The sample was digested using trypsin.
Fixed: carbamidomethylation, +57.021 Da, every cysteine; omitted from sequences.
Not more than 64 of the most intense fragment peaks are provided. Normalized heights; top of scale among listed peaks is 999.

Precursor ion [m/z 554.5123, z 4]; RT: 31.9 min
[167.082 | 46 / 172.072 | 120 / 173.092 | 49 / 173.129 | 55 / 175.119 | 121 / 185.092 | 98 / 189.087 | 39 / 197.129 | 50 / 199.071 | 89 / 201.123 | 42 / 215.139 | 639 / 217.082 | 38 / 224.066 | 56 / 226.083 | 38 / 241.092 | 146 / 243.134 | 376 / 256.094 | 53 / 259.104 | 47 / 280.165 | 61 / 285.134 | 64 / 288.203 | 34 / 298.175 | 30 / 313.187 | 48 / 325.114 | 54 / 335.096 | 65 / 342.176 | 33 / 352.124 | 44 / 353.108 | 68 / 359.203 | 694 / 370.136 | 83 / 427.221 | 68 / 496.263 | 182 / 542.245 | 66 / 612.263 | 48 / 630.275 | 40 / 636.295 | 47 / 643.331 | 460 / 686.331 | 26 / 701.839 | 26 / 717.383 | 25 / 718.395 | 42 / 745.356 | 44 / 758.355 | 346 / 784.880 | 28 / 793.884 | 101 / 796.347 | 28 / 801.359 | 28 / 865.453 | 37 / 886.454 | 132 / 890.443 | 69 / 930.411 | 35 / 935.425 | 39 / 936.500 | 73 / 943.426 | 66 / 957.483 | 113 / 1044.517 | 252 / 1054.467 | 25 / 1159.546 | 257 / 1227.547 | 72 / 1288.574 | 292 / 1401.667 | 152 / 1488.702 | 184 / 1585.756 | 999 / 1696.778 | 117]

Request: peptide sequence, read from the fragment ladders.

Neutral mass 2214.020 Da (precursor m/z 554.5123, 4+).

y fragments, read from the C-terminus, starting with one water and one proton (19.018):
y1 175.119: +156.101 = R
y3 359.203: +184.084 = a gap consistent with P + S
y4 496.263: +137.060 = H
y5 643.331: +147.068 = F
y6 758.355: +115.024 = D
y7 886.454: +128.099 = K
y8 957.483: +71.029 = A
y9 1044.517: +87.034 = S
y10 1159.546: +115.029 = D
y11 1288.574: +129.028 = E
y12 1401.667: +113.093 = L/I
y13 1488.702: +87.035 = S
y14 1585.756: +97.054 = P
MH+ exceeds the last y ion by 629.27, corresponding to a stretch of undetermined residues

Starting from a proton (1.007), the b series reads from the N-terminus:
b2 243.134: +242.127 = a gap consistent with E + L/I, or K + N
b? 630.275: +387.141 = a stretch of undetermined residues

Result: <gap 242.127><gap 387.141>PSLEDSAKDFH<gap 184.084>R, incomplete where a mass is shown. L stands for leucine or isoleucine, which have the same mass.

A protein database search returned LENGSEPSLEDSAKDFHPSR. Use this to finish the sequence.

Gap 242.127 -> LE (242.127)
Gap 387.141 -> NGSE (387.139)
Gap 184.084 -> PS (184.085)
Its calculated mass is 2214.019 Da, and the precursor gives 2214.020.

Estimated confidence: 0.99
Assigned peaks: 1585.756 (y14+) | 359.203 (y3+) | 215.139 (a2+) | 643.331 (y5+) | 243.134 (b2+) | 758.355 (y6+) | 1288.574 (y11+) | 1159.546 (y10+) | 1044.517 (y9+) | 1488.702 (y13+) | 496.263 (y4+) | 1401.667 (y12+) | 241.092 (int. NGS-H2O) | 886.454 (y7+) | 175.119 (y1+) | 172.072 (int. NG) | 1696.778 (y15-H2O+) | 957.483 (y8+) | 185.092 (int. PS) | 199.071 (int. SE-H2O) | 427.221 (int. EPSL) | 542.245 (int. PSLED) | 285.134 (int. FH) | 280.165 (int. PSL-H2O) | 173.129 (int. SL-CO) | 612.263 (b6-H2O+) | 259.104 (int. NGS) | 167.082 (int. PS-H2O) | 201.123 (int. SL) | 630.275 (b6+) | 189.087 (int. SE-CO) | 217.082 (int. SE) | 342.176 (y3-NH3+) | 298.175 (int. PSL) | 796.347 (b8-H2O+)